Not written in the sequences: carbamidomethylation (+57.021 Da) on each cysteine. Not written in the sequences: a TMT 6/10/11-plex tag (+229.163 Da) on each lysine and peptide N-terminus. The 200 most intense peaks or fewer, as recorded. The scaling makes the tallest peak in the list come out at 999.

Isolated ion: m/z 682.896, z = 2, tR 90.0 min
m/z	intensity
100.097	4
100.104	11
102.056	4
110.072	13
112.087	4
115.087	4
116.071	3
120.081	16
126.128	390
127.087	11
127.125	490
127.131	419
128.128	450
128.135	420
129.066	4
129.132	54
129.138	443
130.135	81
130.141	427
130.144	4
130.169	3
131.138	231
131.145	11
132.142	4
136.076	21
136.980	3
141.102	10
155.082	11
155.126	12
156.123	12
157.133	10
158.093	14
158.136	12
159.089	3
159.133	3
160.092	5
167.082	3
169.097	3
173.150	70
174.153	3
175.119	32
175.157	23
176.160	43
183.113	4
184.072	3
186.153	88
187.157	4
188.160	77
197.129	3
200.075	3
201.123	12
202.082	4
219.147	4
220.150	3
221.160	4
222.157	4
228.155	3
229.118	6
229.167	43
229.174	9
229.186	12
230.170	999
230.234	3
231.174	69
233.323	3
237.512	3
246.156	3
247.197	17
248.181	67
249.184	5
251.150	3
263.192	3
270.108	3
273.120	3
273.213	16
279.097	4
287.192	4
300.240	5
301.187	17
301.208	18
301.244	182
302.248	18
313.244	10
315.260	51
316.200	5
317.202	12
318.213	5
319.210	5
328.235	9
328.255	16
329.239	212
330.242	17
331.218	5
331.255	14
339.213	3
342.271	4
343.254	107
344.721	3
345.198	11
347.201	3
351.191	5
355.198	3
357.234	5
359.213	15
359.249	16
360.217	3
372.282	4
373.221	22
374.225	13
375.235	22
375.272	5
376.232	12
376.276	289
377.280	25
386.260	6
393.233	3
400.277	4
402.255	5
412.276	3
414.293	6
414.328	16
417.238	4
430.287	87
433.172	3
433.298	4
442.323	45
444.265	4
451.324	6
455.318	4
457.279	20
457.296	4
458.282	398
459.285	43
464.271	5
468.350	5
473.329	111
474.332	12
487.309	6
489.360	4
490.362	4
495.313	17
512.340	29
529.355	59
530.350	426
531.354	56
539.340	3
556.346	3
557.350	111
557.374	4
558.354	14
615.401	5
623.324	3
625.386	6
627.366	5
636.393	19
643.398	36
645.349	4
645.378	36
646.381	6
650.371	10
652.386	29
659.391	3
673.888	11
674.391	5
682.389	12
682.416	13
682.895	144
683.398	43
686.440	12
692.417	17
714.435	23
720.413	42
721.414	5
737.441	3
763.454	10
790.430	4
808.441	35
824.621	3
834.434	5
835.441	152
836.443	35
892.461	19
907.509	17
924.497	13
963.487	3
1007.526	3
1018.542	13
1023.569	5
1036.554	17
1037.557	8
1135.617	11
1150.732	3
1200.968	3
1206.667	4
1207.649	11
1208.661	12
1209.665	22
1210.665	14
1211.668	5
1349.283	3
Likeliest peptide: VEVYDGPK 0.99
Mods: only the fixed ones
Molecular formula: C57[13C]8H103N11[15N]2O18
Calculated mass: 1363.7753 Da
Explained intensity: 82%
Cleavages seen: 7 of 7
Order taken from the database: none
Fragment annotation:
102.056: imm E
126.128: reporter ion
127.087: internal GP-CO
127.125: reporter ion
127.131: reporter ion
128.128: reporter ion
128.135: reporter ion
129.132: reporter ion
129.138: reporter ion
130.135: reporter ion
130.141: reporter ion
130.144: reporter ion
131.138: reporter ion
131.145: reporter ion
132.142: reporter ion 13C
136.076: imm Y
155.082: internal GP
201.123: internal EV-CO
229.118: internal EV
230.170: tag ion
231.174: tag ion 13C
270.108: internal DGP
279.097: internal YD
301.244: a1
302.248: a1 13C
329.239: b1
330.242: b1 13C
359.249: y1-NH3
376.276: y1
377.280: y1 13C
430.287: a2
433.172: internal YDGP
455.318: y2-H2O
458.282: b2
459.285: b2 13C
473.329: y2
474.332: y2 13C
512.340: y3-H2O
529.355: a3
530.350: y3
531.354: y3 13C
539.340: b3-H2O
557.350: b3
558.354: b3 13C
627.366: y4-H2O
645.378: y4
646.381: y4 13C
673.888: parent-H2O++
674.391: parent-H2O++ 13C
682.895: parent++
683.398: parent++ 13C
692.417: a4
720.413: b4
721.414: b4 13C
790.430: y5-H2O
808.441: y5
835.441: b5
836.443: b5 13C
892.461: b6
907.509: y6
1018.542: y7-H2O
1036.554: y7
1037.557: y7 13C

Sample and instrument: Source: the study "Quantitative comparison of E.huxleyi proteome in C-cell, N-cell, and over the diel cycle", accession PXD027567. Sample: Emiliania huxleyi. The proteins underwent trypsin digestion. Recorded with HCD fragmentation (instrument: Q Exactive HF).